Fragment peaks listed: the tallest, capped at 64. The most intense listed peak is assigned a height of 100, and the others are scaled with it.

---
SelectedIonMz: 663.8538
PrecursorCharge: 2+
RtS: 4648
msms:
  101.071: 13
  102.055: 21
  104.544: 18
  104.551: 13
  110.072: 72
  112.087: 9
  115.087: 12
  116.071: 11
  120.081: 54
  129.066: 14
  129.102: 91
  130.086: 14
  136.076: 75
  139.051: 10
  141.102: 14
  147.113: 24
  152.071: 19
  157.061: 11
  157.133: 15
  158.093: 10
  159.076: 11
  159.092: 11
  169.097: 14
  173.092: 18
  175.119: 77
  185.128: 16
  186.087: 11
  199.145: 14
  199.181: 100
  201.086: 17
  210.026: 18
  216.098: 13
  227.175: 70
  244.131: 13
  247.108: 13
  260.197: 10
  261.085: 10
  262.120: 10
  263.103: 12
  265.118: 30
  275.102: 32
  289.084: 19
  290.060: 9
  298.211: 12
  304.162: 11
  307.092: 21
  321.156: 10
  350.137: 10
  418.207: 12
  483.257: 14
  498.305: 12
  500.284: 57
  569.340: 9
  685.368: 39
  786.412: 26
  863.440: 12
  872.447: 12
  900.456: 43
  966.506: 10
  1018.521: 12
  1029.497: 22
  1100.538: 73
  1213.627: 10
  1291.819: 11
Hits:
1) ILAENTGQPVER - near certain, 99%
Modifications: none | Elemental formula: C56H95N17O20 | Calculated mass: 1325.6939 Da | Mass error: -0.7 ppm | Matched intensity: 40% | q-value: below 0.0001 | Species: Bordetella bronchiseptica | Measured neutral mass: 1325.693 Da
Marked peaks: 175.119 (y1), 304.162 (y2), 500.284 (y4), 685.368 (y6), 786.412 (y7), 900.456 (y8), 1029.497 (y9), 1100.538 (y10), 1213.627 (y11), 227.175 (b2), 298.211 (b3), 158.093 (y1-NH3), 483.257 (y4-NH3), 199.181 (a2), 101.071 (imm. Q), 102.055 (imm. E), 112.087 (imm. R-NH3)

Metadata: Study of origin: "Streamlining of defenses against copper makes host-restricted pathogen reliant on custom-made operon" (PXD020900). The sample under study is from Bordetella bronchiseptica. enzyme=trypsin. Spectrometer: Q Exactive.